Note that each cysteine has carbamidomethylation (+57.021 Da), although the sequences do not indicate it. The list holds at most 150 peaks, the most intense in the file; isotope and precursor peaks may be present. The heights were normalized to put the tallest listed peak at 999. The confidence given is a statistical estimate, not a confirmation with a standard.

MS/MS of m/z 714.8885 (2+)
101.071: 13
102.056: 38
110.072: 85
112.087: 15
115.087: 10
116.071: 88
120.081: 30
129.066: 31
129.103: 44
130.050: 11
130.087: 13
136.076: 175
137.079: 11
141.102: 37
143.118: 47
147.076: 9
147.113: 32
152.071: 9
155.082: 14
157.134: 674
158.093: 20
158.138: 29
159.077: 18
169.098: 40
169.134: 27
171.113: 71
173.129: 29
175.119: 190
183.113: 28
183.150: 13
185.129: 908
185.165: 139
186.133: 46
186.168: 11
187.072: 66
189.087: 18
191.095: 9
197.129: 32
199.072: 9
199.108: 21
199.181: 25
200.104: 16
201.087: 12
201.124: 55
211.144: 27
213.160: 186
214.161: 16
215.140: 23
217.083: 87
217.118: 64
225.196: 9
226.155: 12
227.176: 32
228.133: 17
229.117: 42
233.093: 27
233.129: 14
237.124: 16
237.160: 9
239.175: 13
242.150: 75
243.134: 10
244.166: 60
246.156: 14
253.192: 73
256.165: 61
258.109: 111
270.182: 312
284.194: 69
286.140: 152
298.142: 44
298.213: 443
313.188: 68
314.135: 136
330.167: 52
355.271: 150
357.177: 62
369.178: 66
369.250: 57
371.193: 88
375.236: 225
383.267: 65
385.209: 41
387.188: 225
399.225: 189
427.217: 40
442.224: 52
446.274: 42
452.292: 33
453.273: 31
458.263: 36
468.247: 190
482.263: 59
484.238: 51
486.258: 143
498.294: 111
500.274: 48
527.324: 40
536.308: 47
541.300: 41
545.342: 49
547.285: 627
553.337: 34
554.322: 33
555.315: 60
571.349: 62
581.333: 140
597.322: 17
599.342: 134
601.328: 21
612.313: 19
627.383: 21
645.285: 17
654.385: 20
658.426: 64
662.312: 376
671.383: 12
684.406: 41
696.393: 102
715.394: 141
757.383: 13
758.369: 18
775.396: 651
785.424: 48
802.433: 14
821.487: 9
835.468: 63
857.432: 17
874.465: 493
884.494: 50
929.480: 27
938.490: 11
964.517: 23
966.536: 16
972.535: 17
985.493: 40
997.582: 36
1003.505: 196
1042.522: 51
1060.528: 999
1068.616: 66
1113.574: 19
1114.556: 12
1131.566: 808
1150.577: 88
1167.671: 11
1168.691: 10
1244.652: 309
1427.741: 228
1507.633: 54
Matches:
1) AILAGEVLDGDTVR (0.99)
Formula: C61H105N17O22; Matched intensity: 64%; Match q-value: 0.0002; Source protein: Chaperone protein ClpB (clpB, A0ABY3Z426); Protein positions: 850-863; Protein's organism: Streptomyces rimosus; Neutral mass: 1427.762 Da; Stretches of unproven order: A1-I2, G10-D11, T12-V13
Fragment matches: 175.12 (y1), 375.24 (y3), 547.29 (y5), 662.31 (y6), 775.40 (y7), 874.47 (y8), 1003.51 (y9), 1060.53 (y10), 1131.57 (y11), 1244.65 (y12), 185.13 (b2), 298.21 (b3), 369.25 (b4), 555.32 (b6), 654.39 (b7), 158.09 (y1-NH3), 645.29 (y6-NH3), 757.38 (y7-H2O), 758.37 (y7-NH3), 857.43 (y8-NH3), 985.49 (y9-H2O), 1042.52 (y10-H2O), 157.13 (a2), 527.32 (a6), 101.07 (AG-CO internal), 129.07 (AG internal), 159.08 (GE-CO internal), 173.13 (TV-CO internal), 183.11 (TV-H2O internal), 185.17 (VL-CO internal), 187.07 (GE internal), 189.09 (DT-CO internal), 199.07 (DT-H2O internal), 199.18 (IL-CO internal), 201.12 (TV internal), 213.16 (VL internal), 217.08 (DT internal), 227.18 (IL internal), 229.12 (EV internal), 242.15 (LAG internal), 258.11 (AGE internal), 286.14 (GEV internal), 357.18 (AGEV internal), 371.19 (LAGE internal), 385.21 (VLDG internal), 399.23 (GEVL internal), 102.06 (imm. E), 112.09 (imm. R-NH3), 158.14 (a2 isotope), 186.13 (b2 isotope), 186.17 (VL-CO internal isotope), 214.16 (VL internal isotope)

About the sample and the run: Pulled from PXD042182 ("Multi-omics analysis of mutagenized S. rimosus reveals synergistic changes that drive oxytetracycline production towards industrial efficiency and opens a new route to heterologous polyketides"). The origin of the sample is Streptomyces rimosus subsp. rimosus. Sample conditions: material: cells. Protease for the digest: trypsin. Acquired on Q Exactive HF. Peaks come from MaxQuant's processed lists, in which most multiply charged fragments are given as 1+.